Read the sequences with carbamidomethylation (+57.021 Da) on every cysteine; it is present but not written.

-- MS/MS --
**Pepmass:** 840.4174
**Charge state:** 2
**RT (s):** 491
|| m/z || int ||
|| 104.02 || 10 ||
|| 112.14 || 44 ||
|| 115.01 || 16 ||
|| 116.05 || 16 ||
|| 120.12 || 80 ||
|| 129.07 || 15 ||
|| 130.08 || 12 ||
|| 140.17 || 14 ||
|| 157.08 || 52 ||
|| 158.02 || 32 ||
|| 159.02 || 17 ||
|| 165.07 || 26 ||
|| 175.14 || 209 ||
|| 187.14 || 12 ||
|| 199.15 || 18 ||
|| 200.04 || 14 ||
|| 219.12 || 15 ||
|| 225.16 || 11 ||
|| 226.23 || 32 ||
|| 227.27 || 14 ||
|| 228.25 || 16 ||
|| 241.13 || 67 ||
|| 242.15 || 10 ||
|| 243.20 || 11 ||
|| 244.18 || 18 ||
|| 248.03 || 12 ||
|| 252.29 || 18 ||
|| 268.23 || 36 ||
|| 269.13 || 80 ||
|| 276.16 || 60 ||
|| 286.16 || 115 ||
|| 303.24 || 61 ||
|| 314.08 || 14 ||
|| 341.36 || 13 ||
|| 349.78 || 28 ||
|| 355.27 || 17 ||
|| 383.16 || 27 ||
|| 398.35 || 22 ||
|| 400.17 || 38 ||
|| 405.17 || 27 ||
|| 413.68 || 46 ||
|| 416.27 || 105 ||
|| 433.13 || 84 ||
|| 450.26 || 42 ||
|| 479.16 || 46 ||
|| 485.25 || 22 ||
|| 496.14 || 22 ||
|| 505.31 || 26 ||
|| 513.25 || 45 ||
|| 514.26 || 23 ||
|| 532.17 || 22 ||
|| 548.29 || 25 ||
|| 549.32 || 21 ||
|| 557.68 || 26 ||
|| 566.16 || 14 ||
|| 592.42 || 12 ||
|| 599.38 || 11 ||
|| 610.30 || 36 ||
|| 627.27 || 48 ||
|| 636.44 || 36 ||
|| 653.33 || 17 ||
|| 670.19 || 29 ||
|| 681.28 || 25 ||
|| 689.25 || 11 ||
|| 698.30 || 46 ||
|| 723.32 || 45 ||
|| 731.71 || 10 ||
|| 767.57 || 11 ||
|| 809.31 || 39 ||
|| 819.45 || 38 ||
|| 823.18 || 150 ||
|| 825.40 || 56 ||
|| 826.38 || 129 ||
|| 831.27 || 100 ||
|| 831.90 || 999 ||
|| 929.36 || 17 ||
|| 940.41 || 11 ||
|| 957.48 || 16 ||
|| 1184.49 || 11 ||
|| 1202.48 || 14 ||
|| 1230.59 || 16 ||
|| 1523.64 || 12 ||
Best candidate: RENLNAQMSSVFQR (very high, 99%)
Molecular formula: C69H114N24O23S | Theoretical neutral mass: 1678.8209 Da | Mass error: -0.4 ppm | Backbone bonds with an ion: 12 of 13 | Order not shown by the fragments: R1-E2
Assignments: 175.14: y1 | 303.24: y2 | 450.26: y3 | 549.32: y4 | 636.44: y5 | 723.32: y6 | 286.16: b2 | 400.17: b3 | 513.25: b4 | 627.27: b5 | 698.30: b6 | 826.38: b7 | 413.68: b7 2+ | 957.48: b8 | 1230.59: b11 | 157.08: y1-H2O | 433.13: y3-NH3 | 532.17: y4-NH3 | 268.23: b2-H2O | 269.13: b2-NH3 | 383.16: b3-NH3 | 496.14: b4-NH3 | 610.30: b5-NH3 | 681.28: b6-NH3 | 809.31: b7-NH3 | 485.25: a4 | 831.27: precursor-H2O 2+ | 120.12: imm. F

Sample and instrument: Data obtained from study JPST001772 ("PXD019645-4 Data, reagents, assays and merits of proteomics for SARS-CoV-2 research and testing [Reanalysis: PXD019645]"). Peptides were produced with trypsin as the protease. The peptides were measured on Orbitrap Fusion Lumos. Fragments were measured at unit resolution, so match them within 0.5 m/z.